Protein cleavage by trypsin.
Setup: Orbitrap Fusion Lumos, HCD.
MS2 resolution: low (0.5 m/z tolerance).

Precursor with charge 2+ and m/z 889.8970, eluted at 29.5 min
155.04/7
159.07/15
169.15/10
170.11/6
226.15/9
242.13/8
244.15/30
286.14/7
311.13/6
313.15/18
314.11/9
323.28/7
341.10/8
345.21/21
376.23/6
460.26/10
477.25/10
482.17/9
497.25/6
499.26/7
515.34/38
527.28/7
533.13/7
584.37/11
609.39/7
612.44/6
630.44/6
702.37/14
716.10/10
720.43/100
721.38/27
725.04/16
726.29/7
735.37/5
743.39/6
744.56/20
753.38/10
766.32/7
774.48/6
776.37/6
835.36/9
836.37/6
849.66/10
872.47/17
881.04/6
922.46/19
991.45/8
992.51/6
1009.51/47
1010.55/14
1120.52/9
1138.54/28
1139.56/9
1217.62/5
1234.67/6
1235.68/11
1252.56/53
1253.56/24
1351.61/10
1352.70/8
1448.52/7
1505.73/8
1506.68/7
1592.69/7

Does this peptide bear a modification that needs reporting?
The answer is no.

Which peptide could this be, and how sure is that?
1. WSGPVNESSDPYDTPK: confident

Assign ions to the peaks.
720.43,y_6
1252.56,y_11
1009.51,y_9
244.15,y_2
1138.54,y_10
721.38,y_6 iso1
1253.56,y_11 iso1
345.21,y_3
744.56,y_14-18^2
922.46,y_8
313.15,b_3-18
725.04,y_13^2
702.37,y_6-18
1010.55,y_9 iso1
716.10,y_13-18^2
753.38,b_7-17
1351.61,y_12
460.26,y_4
1139.56,y_10 iso1
1120.52,y_10-18
835.36,y_7
226.15,y_2-18
1352.70,y_12 iso1
1505.73,y_14
991.45,y_9-18
1506.68,y_14 iso1
499.26,a_5
527.28,b_5
1592.69,y_15
881.04,precursor-18^2
836.37,y_7 iso1
1234.67,y_11-18

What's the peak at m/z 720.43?
The peak at m/z 720.43 is assigned to y_6, which represents the last 6 residues (PYDTPK), charge 1+.

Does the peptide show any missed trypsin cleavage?
Zero.